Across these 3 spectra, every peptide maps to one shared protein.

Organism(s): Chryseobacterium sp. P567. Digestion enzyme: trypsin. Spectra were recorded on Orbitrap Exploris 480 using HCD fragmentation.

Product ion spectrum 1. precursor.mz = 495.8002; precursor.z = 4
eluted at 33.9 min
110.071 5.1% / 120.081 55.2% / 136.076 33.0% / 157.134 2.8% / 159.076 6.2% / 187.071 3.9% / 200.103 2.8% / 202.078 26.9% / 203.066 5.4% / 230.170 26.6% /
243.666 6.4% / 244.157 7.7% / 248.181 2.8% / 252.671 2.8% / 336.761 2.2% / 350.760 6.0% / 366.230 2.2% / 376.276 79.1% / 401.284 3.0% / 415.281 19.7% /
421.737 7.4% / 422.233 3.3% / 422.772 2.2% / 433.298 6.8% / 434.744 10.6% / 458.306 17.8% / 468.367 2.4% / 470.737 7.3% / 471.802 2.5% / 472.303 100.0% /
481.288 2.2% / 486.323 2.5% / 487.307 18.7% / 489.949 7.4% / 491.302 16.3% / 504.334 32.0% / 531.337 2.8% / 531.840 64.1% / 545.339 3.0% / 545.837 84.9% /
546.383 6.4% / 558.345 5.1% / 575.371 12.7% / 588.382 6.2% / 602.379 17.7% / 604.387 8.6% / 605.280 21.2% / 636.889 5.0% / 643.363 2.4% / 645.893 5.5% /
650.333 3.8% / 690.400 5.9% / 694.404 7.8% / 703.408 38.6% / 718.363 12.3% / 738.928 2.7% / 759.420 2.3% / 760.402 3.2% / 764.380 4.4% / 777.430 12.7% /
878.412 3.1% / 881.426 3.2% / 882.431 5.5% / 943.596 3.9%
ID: (tmt)-K(tmt)LENFLSDAQK(tmt) - 0.99
Fragment assignments:
b4^2+: 472.303
b5^2+: 545.837
y1: 376.276
imm. F: 120.081
b8^2+: 703.408
y2: 504.334
whole tag: 230.170
b3^2+: 415.281
y2-17: 487.307
b6^2+: 602.379
y5: 777.430
y3: 575.371
b8-18^2+: 694.404
y2-17^2+: 244.157
internal DA-28: 159.076
b2^2+: 350.760
y4: 690.400
b7^2+: 645.893
internal SD: 203.066
y3-17: 558.345
b7-18^2+: 636.889
b4: 943.596
internal DA: 187.071
y5-17: 760.402
internal AQ: 200.103
y2^2+: 252.671
b9^2+: 738.928
y2-18: 486.323
y5-18: 759.420

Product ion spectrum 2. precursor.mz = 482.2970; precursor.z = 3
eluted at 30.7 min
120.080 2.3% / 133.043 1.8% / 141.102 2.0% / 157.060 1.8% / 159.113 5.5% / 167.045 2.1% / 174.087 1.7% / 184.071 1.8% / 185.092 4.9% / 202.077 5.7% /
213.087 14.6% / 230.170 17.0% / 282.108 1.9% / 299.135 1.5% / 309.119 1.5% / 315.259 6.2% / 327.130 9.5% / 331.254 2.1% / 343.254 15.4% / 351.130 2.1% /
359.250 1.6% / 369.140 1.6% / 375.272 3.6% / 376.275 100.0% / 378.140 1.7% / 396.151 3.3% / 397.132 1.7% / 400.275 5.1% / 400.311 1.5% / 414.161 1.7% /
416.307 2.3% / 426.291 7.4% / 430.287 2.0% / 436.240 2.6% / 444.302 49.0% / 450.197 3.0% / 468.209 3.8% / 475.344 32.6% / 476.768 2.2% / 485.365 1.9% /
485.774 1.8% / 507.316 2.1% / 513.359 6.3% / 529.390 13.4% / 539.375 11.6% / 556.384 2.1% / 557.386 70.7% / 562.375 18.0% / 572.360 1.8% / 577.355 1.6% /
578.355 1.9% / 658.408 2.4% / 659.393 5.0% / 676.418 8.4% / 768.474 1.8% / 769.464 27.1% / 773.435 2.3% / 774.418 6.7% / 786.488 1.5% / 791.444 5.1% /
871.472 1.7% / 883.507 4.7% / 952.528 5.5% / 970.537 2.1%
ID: (tmt)-ITLPDNSVK(tmt) - 0.99
Fragment assignments:
y1: 376.275
b3: 557.386
b2: 444.302
y2: 475.344
b5: 769.464
y3: 562.375
whole tag: 230.170
b1: 343.254
internal PD: 213.087
a3: 529.390
b3-18: 539.375
internal PDN: 327.130
y4: 676.418
b2-18: 426.291
y5-17: 774.418
a1: 315.259
b7-18: 952.528
y5: 791.444
y4-17: 659.393
internal PD-28: 185.092
b6: 883.507
y6-17^2+: 436.240
y4-18: 658.408
a2: 416.307
y5-18: 773.435
b7: 970.537
internal PDNS: 414.161
y6-17: 871.472
y1-17: 359.250

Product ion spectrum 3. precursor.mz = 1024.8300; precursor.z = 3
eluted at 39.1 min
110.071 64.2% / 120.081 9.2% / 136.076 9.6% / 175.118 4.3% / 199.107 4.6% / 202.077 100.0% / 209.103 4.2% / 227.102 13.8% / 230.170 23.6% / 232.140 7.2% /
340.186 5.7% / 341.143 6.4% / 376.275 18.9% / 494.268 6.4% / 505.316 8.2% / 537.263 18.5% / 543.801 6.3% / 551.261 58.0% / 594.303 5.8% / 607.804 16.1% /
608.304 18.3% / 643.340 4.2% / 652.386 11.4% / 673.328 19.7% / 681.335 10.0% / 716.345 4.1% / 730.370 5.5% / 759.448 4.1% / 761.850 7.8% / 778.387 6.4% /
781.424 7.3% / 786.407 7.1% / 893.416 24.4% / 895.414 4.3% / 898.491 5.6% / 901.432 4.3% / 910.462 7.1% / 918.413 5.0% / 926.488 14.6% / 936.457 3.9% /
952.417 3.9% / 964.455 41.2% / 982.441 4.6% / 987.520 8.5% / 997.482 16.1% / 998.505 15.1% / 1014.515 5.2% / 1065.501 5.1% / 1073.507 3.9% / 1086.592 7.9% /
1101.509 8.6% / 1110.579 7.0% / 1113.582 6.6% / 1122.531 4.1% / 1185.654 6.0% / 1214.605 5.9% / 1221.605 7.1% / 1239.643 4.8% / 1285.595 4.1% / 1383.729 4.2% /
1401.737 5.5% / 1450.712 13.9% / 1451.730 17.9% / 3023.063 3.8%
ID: (tmt)-GFTQDDAHLFC(cam)TPDQLSEEFEK(tmt) - 0.99
Fragment assignments:
imm. H: 110.071
b8^2+: 551.261
b7: 964.455
b6: 893.416
whole tag: 230.170
y1: 376.275
b9^2+ isotope: 608.304
b9^2+: 607.804
y10: 1450.712
y3: 652.386
b10^2+: 681.335
imm. F: 120.081
b8: 1101.509
y2: 505.316
y4: 781.424
y5: 910.462
y8-17: 1221.605
y7: 1110.579
b5: 778.387
internal PDQ: 341.143
b9: 1214.605
internal TP: 199.107
internal AH: 209.103
b17-17^2+: 1073.507
a7: 936.457

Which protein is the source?
Threonine--tRNA ligase (thrS, A0A1Z3W040, Chryseobacterium indologenes).

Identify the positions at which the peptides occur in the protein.
ITLPDNSVK (4-12), KLENFLSDAQK (274-284), GFTQDDAHLFCTPDQLSEEFEK (379-400).

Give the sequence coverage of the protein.
42 of its 639 residues (7%).